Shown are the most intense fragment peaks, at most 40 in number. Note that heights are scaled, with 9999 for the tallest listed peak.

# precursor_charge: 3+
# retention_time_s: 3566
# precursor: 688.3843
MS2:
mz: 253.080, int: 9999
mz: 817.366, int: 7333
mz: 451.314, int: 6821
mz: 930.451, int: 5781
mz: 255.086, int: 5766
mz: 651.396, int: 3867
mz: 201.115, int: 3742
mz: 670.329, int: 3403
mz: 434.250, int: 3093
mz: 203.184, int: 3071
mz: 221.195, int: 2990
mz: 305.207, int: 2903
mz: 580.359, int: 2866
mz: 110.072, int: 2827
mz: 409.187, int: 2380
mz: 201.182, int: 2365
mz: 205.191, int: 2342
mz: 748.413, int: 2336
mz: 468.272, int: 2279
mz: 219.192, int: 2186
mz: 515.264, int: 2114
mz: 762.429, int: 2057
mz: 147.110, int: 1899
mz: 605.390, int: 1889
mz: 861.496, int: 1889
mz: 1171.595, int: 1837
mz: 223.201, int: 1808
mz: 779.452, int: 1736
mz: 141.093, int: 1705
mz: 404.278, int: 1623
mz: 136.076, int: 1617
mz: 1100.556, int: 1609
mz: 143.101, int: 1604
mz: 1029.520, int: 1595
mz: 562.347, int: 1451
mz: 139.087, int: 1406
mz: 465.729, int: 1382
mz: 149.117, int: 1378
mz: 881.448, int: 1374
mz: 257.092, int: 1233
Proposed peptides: {"[iTRAQ8plex]-YSDM[Oxidation]IVAAIQAEK[iTRAQ8plex]": "99%"}
Error: +3.9 ppm; Intensity explained: 40%; Bond coverage: 11 of 12; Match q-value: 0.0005; Taxon: Sus scrofa; Order not fixed by the main ion series: S2-D3
Peak annotations: 136.076 [immonium Y] | 451.314 [y1] | 468.272 [b1] | 562.347 [y2-H2O] | 580.359 [y2] | 651.396 [y3] | 670.329 [b3] | 762.429 [y4-NH3] | 779.452 [y4] | 817.366 [b4] | 930.451 [b5] | 1029.520 [b6] | 1100.556 [b7] | 1171.595 [b8]

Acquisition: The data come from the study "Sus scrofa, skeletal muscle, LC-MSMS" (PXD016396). organism=Sus scrofa domesticus. Conditions of this sample: run type: fraction series; strain: Duroc x Landrace x Large White crossbred; material: longissimus dorsi skeletal muscle; multiplexed diets: control (1.31% lysine), lysine deficiency (0.83% lysine), lysine rescue, pooled reference; fraction: 14. The protease here was trypsin. How were the spectra acquired? On Orbitrap Fusion, using HCD.